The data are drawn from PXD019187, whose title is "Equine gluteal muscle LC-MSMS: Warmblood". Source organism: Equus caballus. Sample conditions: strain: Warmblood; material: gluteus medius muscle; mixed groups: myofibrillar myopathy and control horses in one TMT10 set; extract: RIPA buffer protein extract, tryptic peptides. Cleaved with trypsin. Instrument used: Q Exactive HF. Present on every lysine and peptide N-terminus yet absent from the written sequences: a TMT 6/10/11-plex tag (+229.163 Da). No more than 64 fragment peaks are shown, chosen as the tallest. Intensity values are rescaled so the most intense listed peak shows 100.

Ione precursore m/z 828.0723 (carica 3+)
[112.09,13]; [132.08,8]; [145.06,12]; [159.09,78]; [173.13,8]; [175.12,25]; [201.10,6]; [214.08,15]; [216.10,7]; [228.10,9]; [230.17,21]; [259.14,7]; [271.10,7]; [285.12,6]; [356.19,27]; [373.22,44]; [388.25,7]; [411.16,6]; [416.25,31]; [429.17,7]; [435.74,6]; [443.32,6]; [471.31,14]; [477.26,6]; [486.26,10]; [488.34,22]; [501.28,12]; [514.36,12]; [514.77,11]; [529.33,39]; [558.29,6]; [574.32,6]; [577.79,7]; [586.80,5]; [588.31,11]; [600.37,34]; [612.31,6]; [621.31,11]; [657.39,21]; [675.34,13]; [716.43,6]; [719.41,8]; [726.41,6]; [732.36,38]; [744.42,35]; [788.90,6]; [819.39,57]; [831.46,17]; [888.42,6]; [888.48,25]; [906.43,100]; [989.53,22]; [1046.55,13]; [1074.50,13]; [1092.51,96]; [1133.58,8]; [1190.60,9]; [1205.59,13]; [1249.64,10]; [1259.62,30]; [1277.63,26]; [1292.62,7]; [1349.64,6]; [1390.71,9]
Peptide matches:
1. WIAGSSGTGSGSIWSSGSSQPTR, 0.99
Modifications: only the fixed ones
Formula: C103[13C]4H165N30[15N]O37
Calculated monoisotopic mass: 2481.2087 Da
Precursor error: -5.5 ppm
Explained intensity: 82%
Bonds covered: 21 of 22
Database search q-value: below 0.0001
Precursor neutral mass: 2481.195 Da
Order not fixed by the main ion series: P21-T22
Fragment annotation:
[112.09,13] R-NH3 immonium; [132.08,8] n/a; [145.06,12] internal GS; [159.09,78] W immonium; [173.13,8] n/a; [175.12,25] y1+; [201.10,6] n/a; [214.08,15] n/a; [216.10,7] internal SQ; [228.10,9] n/a; [230.17,21] tag ion; [259.14,7] y2-NH3+; [271.10,7] n/a; [285.12,6] n/a; [356.19,27] y3-NH3+; [373.22,44] y3+; [388.25,7] a1+; [411.16,6] n/a; [416.25,31] b1+; [429.17,7] n/a; [435.74,6] n/a; [443.32,6] n/a; [471.31,14] n/a; [477.26,6] n/a; [486.26,10] n/a; [488.34,22] n/a; [501.28,12] y4+; [514.36,12] n/a; [514.77,11] n/a; [529.33,39] b2+; [558.29,6] n/a; [574.32,6] n/a; [577.79,7] n/a; [586.80,5] n/a; [588.31,11] y5+; [600.37,34] b3+; [612.31,6] n/a; [621.31,11] n/a; [657.39,21] b4+; [675.34,13] y6+; [716.43,6] a5+; [719.41,8] n/a; [726.41,6] b5-H2O+; [732.36,38] y7+; [744.42,35] b5+; [788.90,6] n/a; [819.39,57] y8+; [831.46,17] b6+; [888.42,6] y9-H2O+; [888.48,25] b7+; [906.43,100] y9+; [989.53,22] b8+; [1046.55,13] b9+; [1074.50,13] y10-H2O+; [1092.51,96] y10+; [1133.58,8] b10+; [1190.60,9] b11+; [1205.59,13] y11+; [1249.64,10] a12+; [1259.62,30] b12-H2O+; [1277.63,26] b12+; [1292.62,7] y12+; [1349.64,6] y13+; [1390.71,9] b13+